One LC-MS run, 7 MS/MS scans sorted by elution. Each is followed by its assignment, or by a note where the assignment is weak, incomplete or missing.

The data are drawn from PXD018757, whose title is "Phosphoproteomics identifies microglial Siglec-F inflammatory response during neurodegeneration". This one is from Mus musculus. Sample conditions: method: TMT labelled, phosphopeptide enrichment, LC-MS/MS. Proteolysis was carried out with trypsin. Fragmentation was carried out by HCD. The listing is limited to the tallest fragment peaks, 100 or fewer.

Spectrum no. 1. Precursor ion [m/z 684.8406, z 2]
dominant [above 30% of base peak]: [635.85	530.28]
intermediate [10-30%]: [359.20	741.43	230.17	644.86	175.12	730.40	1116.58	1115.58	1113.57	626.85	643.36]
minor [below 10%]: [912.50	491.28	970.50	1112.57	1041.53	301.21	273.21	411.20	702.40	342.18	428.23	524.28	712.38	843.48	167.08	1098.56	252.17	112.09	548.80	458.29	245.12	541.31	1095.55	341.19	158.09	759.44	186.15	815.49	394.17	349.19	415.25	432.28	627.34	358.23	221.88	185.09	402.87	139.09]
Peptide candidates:
1. [TMT6plex]-AGGDLSLS[Phospho]PSR (secure, 99%)
Peak identities: 112.09 is imm R-NH3, 158.09 is y1-NH3, 167.08 is int(PS-H2O), 175.12 is y1, 185.09 is int(PS), 230.17 is intact tag, 245.12 is y2-NH3, 273.21 is a1, 301.21 is b1, 341.19 is y3-H2O, 342.18 is y3-NH3, 358.23 is b2, 359.20 is y3, 411.20 is y7-H2O++, 415.25 is b3, 428.23 is y4-H3PO4, 530.28 is b4, 541.31 is y5-H3PO4, 635.85 is precursor-H3PO4++, 643.36 is b5, 702.40 is a6, 712.38 is b6-H2O, 730.40 is b6, 741.43 is y7-H3PO4, 815.49 is a7, 843.48 is b7, 912.50 is b8-H3PO4, 970.50 is y10-H3PO4

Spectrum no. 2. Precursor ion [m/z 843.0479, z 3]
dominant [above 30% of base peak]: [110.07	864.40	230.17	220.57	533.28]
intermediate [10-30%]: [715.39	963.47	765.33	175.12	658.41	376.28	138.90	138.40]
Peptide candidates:
1. [TMT6plex]-TSDLS[Phospho]PEGSPM[Oxidation]HVVC[Carbamidomethyl]SQQSR (favoured, 80%)
2. [TMT6plex]-TSDLSPEGS[Phospho]PM[Oxidation]HVVC[Carbamidomethyl]SQQSR (outside chance, 10%)
Localization is not certain.
Peak identities for the leading candidate: 110.07 is imm H, 175.12 is y1, 230.17 is intact tag, 533.28 is b3, 715.39 is b5-H3PO4, 765.33 is y6, 864.40 is y7, 963.47 is y8

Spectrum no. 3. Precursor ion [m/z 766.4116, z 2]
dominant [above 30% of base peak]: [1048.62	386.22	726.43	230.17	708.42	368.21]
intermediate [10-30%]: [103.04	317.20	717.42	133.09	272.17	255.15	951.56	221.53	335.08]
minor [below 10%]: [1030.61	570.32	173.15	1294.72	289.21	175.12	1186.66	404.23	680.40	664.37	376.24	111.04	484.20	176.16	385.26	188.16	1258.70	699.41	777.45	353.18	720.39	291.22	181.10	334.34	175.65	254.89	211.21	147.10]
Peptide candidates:
1. [TMT6plex]-SS[Phospho]PPASPTIIPR (secure, 99%)
Peak identities: 175.12 is y1, 230.17 is intact tag, 255.15 is y2-NH3, 272.17 is y2, 289.21 is a1, 317.20 is b1, 353.18 is int(PPAS), 385.26 is y3, 386.22 is b2-H3PO4, 484.20 is b2, 717.42 is precursor-H3PO4++, 951.56 is y9, 1030.61 is y10-H2O, 1048.62 is y10

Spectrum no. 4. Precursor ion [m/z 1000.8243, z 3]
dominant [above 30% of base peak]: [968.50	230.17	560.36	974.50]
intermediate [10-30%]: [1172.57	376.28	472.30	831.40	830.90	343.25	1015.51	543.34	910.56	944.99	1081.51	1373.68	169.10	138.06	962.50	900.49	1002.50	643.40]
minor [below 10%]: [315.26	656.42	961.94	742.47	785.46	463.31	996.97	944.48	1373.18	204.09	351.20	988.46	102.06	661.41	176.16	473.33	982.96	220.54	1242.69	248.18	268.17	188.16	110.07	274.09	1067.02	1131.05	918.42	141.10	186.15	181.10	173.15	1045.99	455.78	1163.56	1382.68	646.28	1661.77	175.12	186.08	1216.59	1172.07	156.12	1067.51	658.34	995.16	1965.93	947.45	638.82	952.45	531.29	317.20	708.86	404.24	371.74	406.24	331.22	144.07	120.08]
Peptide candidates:
1. [TMT6plex]-LEAIEDDSGRETDSSSAPAVT[Phospho]PSK[TMT6plex] (secure, 99%)
Peak identities: 102.06 is imm E, 230.17 is intact tag, 268.17 is int(PAV), 315.26 is a1, 343.25 is b1, 371.74 is y5-H3PO4++, 376.28 is y1, 455.78 is y7-H3PO4++, 463.31 is y2, 472.30 is b2, 531.29 is y8-H2O++, 543.34 is b3, 560.36 is y3, 643.40 is y4-H3PO4, 656.42 is b4, 658.34 is b10++, 742.47 is y5-H3PO4, 785.46 is b5, 830.90 is b13++, 831.40 is b13++ M+1, 900.49 is b6, 910.56 is y7-H3PO4, 944.48 is y17-H3PO4++, 944.99 is y17-H3PO4++ M+1, 952.45 is b16-H2O++, 988.46 is b17-NH3++, 996.97 is b17++, 1015.51 is b7, 1172.07 is b21-H3PO4++, 1242.69 is y11-H3PO4

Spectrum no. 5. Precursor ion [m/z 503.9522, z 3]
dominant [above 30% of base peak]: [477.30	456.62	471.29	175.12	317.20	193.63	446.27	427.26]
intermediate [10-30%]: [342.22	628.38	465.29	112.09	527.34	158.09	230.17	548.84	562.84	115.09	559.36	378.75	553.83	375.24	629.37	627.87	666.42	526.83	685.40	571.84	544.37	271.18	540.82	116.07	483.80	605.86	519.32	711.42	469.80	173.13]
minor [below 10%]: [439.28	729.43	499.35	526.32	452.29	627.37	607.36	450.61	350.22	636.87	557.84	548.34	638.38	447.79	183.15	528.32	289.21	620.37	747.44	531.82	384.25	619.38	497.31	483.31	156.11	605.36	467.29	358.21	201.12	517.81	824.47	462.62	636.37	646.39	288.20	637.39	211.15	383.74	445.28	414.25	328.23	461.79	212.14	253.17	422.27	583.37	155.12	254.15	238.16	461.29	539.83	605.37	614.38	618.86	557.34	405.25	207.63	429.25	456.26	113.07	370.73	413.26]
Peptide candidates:
1. [TMT6plex]-SPLRT[Phospho]SLASLR (favoured, 80%)
2. [TMT6plex]-SPLRTS[Phospho]LASLR (outside chance, 20%)
Localization is not certain.
Peak identities for the leading candidate: 112.09 is imm R-NH3, 158.09 is y1-NH3, 173.13 is int(SL-CO), 175.12 is y1, 183.15 is int(PL-CO), 201.12 is int(SL), 211.15 is int(PL), 230.17 is intact tag, 271.18 is y2-NH3, 288.20 is y2, 289.21 is a1, 317.20 is b1, 342.22 is b4++, 358.21 is y3-NH3, 375.24 is y3, 383.74 is b5-H3PO4++, 414.25 is b2, 427.26 is b6-H3PO4++, 429.25 is y4-NH3, 446.27 is y4, 471.29 is precursor-H3PO4+++, 483.80 is b7-H3PO4++, 499.35 is a3, 519.32 is b8-H3PO4++, 527.34 is b3, 548.34 is y10-H3PO4++, 559.36 is y5, 562.84 is b9-H3PO4++, 619.38 is b10-H3PO4++, 628.38 is y6-H2O, 646.39 is y6, 666.42 is b4-NH3, 729.43 is y7-H3PO4

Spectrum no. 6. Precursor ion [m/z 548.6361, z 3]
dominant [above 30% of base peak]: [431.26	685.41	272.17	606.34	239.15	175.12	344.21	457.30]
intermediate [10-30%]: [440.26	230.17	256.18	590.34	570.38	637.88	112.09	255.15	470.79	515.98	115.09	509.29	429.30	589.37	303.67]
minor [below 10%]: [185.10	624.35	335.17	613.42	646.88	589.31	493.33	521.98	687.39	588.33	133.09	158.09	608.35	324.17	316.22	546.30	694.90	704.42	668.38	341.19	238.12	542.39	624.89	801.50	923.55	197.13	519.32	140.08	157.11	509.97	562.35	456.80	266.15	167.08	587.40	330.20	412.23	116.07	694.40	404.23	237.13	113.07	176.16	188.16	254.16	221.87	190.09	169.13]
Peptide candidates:
1. [TMT6plex]-NILDVRPPAS[Phospho]PR (secure, 99%)
Peak identities: 112.09 is imm R-NH3, 157.11 is y1-H2O, 158.09 is y1-NH3, 175.12 is y1, 230.17 is intact tag, 254.16 is y2-H2O, 255.15 is y2-NH3, 256.18 is int(VR), 266.15 is int(PPA), 272.17 is y2, 303.67 is y6-H3PO4++, 316.22 is a1, 341.19 is y3-H3PO4, 344.21 is b1, 412.23 is y4-H3PO4, 429.30 is a2, 431.26 is y8-H3PO4++, 457.30 is b2, 470.79 is b6++, 509.29 is y5-H3PO4, 515.98 is precursor-H3PO4+++, 519.32 is b7++, 542.39 is a3, 570.38 is b3, 606.34 is y6-H3PO4, 637.88 is b10-H3PO4++, 668.38 is b4-NH3, 685.41 is b4, 923.55 is b6-NH3

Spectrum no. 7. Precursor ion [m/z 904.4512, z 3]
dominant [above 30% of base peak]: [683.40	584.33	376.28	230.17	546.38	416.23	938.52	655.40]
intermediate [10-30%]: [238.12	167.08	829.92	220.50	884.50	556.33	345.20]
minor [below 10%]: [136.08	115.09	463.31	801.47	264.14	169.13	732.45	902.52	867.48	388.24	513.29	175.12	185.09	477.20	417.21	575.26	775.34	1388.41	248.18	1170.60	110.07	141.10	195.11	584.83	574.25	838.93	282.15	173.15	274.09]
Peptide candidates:
1. [TMT6plex]-DAPAVPSAPPSYEEATS[Phospho]GEGLK[TMT6plex] (probable, 85%)
2. [TMT6plex]-DAPAVPSAPPSYEEAT[Phospho]SGEGLK[TMT6plex] (outside chance, 10%)
Localization is not certain.
Peak identities for the leading candidate: 136.08 is imm Y, 167.08 is int(PS-H2O), 185.09 is int(PS), 195.11 is int(PP), 230.17 is intact tag, 264.14 is int(PPS-H2O), 282.15 is int(PPS), 345.20 is b1, 376.28 is y1, 388.24 is a2, 416.23 is b2, 477.20 is int(PSYE), 513.29 is b3, 546.38 is y3, 556.33 is a4, 574.25 is int(PPSYE), 584.33 is b4, 655.40 is a5, 683.40 is b5, 732.45 is y5, 801.47 is y6-H3PO4, 867.48 is b7, 902.52 is y7-H3PO4, 938.52 is b8